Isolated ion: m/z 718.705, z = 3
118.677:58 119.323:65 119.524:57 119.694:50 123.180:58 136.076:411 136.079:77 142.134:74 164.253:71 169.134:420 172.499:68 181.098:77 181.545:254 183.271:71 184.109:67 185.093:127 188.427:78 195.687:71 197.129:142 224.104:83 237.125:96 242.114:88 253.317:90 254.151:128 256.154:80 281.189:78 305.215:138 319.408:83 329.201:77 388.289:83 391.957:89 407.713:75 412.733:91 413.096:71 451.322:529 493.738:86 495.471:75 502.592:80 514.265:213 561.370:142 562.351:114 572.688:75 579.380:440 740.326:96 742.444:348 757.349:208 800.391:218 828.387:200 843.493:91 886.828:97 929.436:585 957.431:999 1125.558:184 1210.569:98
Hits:
  LREDENAEPVGTTYQK(tmtpro) - 0.99
Intensity explained: 65%
Source protein: Drebrin (Dbn1, Q9QXS6)
Residues: 150-165
Order not shown by the fragments: L1-D4, E5-N6, P9-G11
Assigned peaks: 136.076 -> immonium Y, 169.134 -> int(PV-CO), 197.129 -> int(PV), 254.151 -> int(PVG), 305.215 -> tag ion, 451.322 -> y1, 514.265 -> b4, 561.370 -> y2-H2O, 562.351 -> y2-NH3, 579.380 -> y2, 740.326 -> b6-NH3, 742.444 -> y3, 757.349 -> b6, 800.391 -> a7, 828.387 -> b7, 843.493 -> y4, 929.436 -> a8, 957.431 -> b8, 1210.569 -> b11

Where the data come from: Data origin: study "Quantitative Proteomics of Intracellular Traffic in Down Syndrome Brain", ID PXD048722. Species: Mus musculus. Sample conditions: strain: Ts65Dn x B6C3F1 offspring; material: cerebral cortex synaptic fraction; extract: Triton-insoluble synaptic fraction. Peptides were produced with trypsin as the protease. The experiment used Orbitrap Fusion as its mass spectrometer.